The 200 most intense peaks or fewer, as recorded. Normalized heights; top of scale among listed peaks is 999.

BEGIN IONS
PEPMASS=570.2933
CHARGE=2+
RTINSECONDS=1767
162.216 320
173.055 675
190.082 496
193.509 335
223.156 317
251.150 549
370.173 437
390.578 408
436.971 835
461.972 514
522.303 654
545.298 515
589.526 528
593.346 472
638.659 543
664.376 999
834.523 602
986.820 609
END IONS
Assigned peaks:
190.082: y2+ +GN
251.150: b2+ +LH
522.303: b5+ +SLA
593.346: b6+ +A
664.376: b7+ +A
173.055: y2-NH3+
223.156: a2+
Call: LHSLAAAASQGN
How sure: good, 90%
Competing matches: -
Modifications: none; Chemical formula: C47H78N16O17; Mass error: -0.9 ppm; Matched intensity: 42%; Bonds covered: 5 of 11; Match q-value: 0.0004; Neutral mass: 1138.572 Da; Order taken from the database: L1-H2, S3-A5, A8-Q10, G11-N12

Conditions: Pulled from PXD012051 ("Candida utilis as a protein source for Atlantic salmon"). Sample origin: Salmo salar. Conditions of this sample: material: blood plasma. enzyme=trypsin. For these measurements the instrument was Q Exactive.